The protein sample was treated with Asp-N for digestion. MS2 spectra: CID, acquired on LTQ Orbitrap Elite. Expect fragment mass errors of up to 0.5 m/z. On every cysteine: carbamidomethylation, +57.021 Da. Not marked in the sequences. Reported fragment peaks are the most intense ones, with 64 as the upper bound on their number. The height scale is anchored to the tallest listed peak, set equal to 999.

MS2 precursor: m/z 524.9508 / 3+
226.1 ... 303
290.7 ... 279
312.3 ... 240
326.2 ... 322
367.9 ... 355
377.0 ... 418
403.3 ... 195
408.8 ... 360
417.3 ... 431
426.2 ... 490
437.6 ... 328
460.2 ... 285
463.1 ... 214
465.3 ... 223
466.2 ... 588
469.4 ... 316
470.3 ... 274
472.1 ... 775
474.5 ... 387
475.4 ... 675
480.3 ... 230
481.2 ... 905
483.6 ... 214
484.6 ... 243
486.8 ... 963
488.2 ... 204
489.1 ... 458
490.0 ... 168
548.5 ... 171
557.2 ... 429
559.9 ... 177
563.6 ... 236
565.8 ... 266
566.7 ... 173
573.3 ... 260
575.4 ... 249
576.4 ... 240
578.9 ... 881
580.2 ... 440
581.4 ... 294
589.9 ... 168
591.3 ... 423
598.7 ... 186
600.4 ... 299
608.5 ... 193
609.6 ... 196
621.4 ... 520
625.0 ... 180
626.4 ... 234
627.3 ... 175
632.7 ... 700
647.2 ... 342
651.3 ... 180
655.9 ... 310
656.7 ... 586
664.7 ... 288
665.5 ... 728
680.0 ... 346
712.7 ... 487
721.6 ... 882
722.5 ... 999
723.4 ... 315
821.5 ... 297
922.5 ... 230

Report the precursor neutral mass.
The expression (m/z − 1.00728) × 3 evaluates to 1571.831 Da.

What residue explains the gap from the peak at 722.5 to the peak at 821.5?
That is a gap of 99.0, so it matches valine (V) (residue mass 99.1).

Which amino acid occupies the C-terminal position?
Leucine or isoleucine (L/I)

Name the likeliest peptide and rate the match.
DKAQHATVFDKSII
Probability correct: 0.99

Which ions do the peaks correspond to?
y4 (460.2); y5 (575.4); y6 (722.5); y7 (821.5); y8 (922.5); y10(2+) (565.8); y13(3+) (486.8); b5 (580.2); b5(2+) (290.7); b6 (651.3); b6(2+) (326.2); b7(2+) (377.0); b8(2+) (426.2); b10(2+) (557.2); b11(2+) (621.4); b12(2+) (664.7); b13(2+) (721.6); b10-18(2+) (548.5); y6 iso1 (723.4)